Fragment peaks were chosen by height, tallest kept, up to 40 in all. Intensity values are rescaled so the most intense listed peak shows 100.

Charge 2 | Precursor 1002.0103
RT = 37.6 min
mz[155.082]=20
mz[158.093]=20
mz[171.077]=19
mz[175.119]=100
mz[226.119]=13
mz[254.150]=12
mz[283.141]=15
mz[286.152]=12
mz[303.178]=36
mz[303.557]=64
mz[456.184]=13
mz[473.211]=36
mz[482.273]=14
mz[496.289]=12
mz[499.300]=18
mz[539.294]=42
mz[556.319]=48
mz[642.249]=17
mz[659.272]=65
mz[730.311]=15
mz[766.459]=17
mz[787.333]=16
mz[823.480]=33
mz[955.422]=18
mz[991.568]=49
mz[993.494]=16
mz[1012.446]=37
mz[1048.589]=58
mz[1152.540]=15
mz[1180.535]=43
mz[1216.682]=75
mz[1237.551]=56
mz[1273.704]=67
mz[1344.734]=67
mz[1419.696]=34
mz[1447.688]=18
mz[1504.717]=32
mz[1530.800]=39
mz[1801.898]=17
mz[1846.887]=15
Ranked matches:
1) [+57.0215]-SGDRGEAGPAGPAGPIGPVGAR, 75%
2) none of these, 25%
Observed mass: 2002.006 Da
Annotated peaks:
175.119,y1
303.178,y3
499.300,y5
556.319,y6
766.459,y8
823.480,y9
991.568,y11
496.289,y11^2+
1048.589,y12
1216.682,y14
1273.704,y15
1344.734,y16
1530.800,y18
473.211,b4
659.272,b6
730.311,b7
787.333,b8
955.422,b10
1012.446,b11
1180.535,b13
1237.551,b14
1447.688,b16
1504.717,b17
158.093,y1-17
286.152,y3-17
482.273,y5-17
539.294,y6-17
456.184,b4-17
642.249,b6-17
1152.540,a13
1419.696,a16
993.494,precursor-17^2+
155.082,int(GP)
226.119,int(AGP)
254.150,int(GPV)
283.141,int(GPAG)

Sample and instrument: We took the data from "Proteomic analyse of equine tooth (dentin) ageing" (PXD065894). Sample organism: Equus caballus. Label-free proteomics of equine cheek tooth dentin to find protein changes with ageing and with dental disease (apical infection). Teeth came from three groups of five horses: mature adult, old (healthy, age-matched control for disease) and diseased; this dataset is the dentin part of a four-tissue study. Conditions of this sample: material: dentin. Digestion was done with trypsin. Measurements were performed with Q Exactive HF as the instrument.